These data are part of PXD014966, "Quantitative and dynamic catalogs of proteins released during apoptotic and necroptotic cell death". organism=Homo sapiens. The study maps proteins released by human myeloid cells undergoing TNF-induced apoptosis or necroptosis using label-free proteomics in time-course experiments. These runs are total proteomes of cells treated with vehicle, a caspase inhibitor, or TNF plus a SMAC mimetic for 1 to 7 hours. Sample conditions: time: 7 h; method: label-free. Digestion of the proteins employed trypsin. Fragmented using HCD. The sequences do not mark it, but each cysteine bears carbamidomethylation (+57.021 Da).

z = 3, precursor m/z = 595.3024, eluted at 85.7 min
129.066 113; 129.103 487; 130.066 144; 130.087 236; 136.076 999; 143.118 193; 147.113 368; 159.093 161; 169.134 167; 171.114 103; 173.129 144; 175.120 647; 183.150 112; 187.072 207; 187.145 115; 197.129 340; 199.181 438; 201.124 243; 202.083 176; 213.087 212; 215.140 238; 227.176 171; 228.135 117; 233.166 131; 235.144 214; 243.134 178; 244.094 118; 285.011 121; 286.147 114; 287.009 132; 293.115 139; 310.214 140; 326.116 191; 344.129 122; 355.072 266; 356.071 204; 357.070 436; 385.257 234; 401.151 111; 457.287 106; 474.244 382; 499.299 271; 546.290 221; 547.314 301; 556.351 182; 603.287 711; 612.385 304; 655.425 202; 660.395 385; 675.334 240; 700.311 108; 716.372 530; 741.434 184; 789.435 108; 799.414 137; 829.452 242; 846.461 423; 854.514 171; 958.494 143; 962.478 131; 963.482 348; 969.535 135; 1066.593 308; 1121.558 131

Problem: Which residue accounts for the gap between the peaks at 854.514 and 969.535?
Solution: Peak-to-peak difference 115.021; matches aspartate (D), residue mass 115.027.

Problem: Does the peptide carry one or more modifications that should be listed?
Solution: No, nothing to report.

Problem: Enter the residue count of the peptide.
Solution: 15 residues long.

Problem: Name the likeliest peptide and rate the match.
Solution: ENFNNVPDLELNPIR [almost certain]

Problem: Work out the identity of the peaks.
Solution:
- 175.120: y1
- 385.257: y3
- 499.299: y4
- 612.385: y5
- 741.434: y6
- 854.514: y7
- 969.535: y8
- 1066.593: y9
- 244.094: b2
- 700.311: b6-H2O

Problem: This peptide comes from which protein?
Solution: Calcineurin B homologous protein 3 (TESC, Q96BS2), residues 45 to 59.

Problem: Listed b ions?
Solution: b2.

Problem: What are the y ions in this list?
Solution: y1, y3, y4, y5, y6, y7, y8 and y9.